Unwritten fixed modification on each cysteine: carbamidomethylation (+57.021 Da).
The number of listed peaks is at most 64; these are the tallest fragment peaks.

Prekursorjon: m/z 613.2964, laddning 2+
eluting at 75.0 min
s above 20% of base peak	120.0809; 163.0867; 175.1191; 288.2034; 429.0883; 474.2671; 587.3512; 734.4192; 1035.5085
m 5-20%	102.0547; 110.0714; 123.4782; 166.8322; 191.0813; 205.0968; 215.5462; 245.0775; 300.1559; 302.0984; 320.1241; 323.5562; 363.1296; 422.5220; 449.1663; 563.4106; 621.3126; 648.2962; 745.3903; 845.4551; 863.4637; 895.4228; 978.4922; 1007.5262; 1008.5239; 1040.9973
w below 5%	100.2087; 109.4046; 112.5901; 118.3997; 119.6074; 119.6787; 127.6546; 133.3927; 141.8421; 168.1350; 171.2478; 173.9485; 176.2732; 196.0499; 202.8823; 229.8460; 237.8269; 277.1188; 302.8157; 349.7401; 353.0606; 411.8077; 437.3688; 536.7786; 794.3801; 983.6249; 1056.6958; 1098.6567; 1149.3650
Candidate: [Carbamyl]-FGDEFLGELR (prob. 99%)
PTMs: carbamylation on the N-terminus; Chemical formula: C55H80N14O18; Precursor error: +0.6 ppm; Cleavages seen: 8 of 9; From protein: Ras GTPase-activating protein 3 (RASA3, Q14644); Precursor neutral mass: 1224.578 Da
Identified fragments: 175.1191 [y1]; 288.2034 [y2]; 474.2671 [y4]; 587.3512 [y5]; 734.4192 [y6]; 863.4637 [y7]; 978.4922 [y8]; 1035.5085 [y9]; 191.0813 [b1]; 363.1296 [b3]; 845.4551 [y7-18]; 163.0867 [a1]; 245.0775 [int(DE)]; 277.1188 [int(EF)]; 300.1559 [int(LGE)]; 302.0984 [int(GDE)]; 449.1663 [int(GDEF)]; 102.0547 [E immonium]; 120.0809 [F immonium]

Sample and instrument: The sample material stems from Homo sapiens. Sample conditions: clinical group: histologically normal; time: adult; material: CD4+ T cells; extract: basic reversed-phase peptide fractionation; method: basic reversed-phase fractionation, LTQ Orbitrap Velos; fraction: 06. The proteins had been digested by trypsin. Fragment ions were generated by HCD.